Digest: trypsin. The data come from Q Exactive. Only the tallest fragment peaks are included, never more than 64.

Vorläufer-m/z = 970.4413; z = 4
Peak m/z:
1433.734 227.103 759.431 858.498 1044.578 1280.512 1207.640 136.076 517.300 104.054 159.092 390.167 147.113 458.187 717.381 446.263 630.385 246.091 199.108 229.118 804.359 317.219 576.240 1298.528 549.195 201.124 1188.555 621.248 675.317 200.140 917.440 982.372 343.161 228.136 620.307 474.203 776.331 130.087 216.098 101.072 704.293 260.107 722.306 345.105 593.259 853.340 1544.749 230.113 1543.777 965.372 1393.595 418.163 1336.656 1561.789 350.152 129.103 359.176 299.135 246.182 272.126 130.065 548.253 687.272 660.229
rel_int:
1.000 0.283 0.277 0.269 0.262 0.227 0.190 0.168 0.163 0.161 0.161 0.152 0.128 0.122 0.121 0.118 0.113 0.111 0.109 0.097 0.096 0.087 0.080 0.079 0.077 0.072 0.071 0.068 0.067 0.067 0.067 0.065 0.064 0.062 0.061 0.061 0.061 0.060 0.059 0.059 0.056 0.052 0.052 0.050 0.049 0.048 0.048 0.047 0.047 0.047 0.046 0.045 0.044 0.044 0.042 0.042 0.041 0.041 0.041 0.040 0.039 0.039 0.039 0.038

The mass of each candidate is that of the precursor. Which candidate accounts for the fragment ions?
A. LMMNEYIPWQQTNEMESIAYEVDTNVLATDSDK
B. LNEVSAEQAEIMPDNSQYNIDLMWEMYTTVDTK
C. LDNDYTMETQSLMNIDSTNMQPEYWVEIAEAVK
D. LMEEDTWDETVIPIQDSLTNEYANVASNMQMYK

C; LDNDYTMETQSLMNIDSTNMQPEYWVEIAEAVK.

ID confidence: 99%
Ion assignments: y12 at 1433.734; int(PE) at 227.103; y7 at 759.431; y8 at 858.498; y9 at 1044.578; b11-H2O at 1280.512; y10 at 1207.640; imm(Y) at 136.076; y5 at 517.300; imm(M) at 104.054; imm(W) at 159.092; int(PEY) at 390.167; y1 at 147.113; b4 at 458.187; y12++ at 717.381; y4 at 446.263; y6 at 630.385; int(MN) at 246.091; int(PE-CO) at 199.108; b2 at 229.118; int(PEYWVE) at 804.359; y3 at 317.219; b11 at 1298.528; a2 at 201.124; b5 at 621.248; int(PEYWV) at 675.317; int(NI-CO) at 200.140; b8 at 982.372; b3 at 343.161; int(NI) at 228.136; int(MNID) at 474.203; y1-NH3 at 130.087; int(QS) at 216.098; imm(Q) at 101.072; b6-H2O at 704.293; int(MQ) at 260.107; b6 at 722.306; int(DND) at 345.105; a5 at 593.259; b7 at 853.340; y13-NH3 at 1544.749; int(TQ) at 230.113; y13-H2O at 1543.777; b8-NH3 at 965.372; b12-H2O at 1393.595; y13 at 1561.789; int(YW) at 350.152; y1-H2O at 129.103; int(LMN) at 359.176; y2 at 246.182; int(AEA) at 272.126